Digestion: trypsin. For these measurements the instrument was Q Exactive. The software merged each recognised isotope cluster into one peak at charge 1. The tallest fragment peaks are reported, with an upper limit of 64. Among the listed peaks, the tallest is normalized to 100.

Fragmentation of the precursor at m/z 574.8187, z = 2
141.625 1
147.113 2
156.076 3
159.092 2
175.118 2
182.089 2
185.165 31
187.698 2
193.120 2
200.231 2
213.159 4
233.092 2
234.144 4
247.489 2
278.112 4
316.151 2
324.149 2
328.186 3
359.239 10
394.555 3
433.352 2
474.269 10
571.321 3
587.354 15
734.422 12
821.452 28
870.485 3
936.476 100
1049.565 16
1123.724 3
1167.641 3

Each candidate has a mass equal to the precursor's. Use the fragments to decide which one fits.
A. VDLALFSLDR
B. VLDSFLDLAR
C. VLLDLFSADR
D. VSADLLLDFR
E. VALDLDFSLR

Candidate B. b and y ions that find a matching peak: 4 for A, 10 for B, 4 for C, 2 for D and 2 for E.

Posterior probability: 99%
Annotated peaks: 175.12 y(1); 185.17 a(2); 213.16 b(2); 316.15 internal LDS; 328.19 b(3); 359.24 y(3); 474.27 y(4); 587.35 y(5); 734.42 y(6); 821.45 y(7); 936.48 y(8); 1049.57 y(9)